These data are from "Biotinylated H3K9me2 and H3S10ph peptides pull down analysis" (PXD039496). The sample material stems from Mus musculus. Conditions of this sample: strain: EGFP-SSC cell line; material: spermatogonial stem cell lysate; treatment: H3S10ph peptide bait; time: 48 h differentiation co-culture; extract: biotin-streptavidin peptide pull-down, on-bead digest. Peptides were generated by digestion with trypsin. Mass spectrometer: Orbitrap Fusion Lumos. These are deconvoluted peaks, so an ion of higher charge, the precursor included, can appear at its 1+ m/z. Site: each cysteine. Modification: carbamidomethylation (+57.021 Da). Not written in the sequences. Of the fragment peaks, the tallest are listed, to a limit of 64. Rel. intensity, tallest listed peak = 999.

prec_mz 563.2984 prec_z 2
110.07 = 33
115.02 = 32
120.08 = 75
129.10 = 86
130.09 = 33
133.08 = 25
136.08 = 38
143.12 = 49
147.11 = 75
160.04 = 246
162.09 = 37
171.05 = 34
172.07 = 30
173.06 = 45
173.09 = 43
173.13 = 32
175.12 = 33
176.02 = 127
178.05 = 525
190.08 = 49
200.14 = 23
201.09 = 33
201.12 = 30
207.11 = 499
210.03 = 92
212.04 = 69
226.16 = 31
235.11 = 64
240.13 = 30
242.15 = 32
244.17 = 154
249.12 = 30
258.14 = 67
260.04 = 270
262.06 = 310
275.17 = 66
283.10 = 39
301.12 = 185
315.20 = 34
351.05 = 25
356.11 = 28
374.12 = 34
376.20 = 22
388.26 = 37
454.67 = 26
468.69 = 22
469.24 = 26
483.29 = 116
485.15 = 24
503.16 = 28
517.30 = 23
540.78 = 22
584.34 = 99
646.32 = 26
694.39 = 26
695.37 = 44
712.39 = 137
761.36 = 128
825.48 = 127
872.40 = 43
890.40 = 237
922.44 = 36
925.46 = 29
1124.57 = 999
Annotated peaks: y1 +K at 147.11 | y2 +P at 244.17 | y3 +A at 315.20 | y5 +PA at 483.29 | y5++ at 242.15 | y6 +T at 584.34 | y7 +Q at 712.39 | y8 +I at 825.48 | b2 +DG at 173.06 | b3 +Q at 301.12 | y1-H2O at 129.10 | y1-NH3 at 130.09 | y2-H2O at 226.16 | y7-H2O at 694.39 | y7-NH3 at 695.37 | b3-H2O at 283.10
Shortlist:
#1 DGQIQTPAAPK, 0.99
Elemental formula: C48H80N14O17 | Precursor mass error: -0.3 ppm | Matched intensity: 21% | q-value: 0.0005 | Source protein: Transcription termination factor 1 (Ttf1, Q62187) | Position in protein: 820-830 | Protein's organism: Mus musculus | Observed mass: 1124.582 Da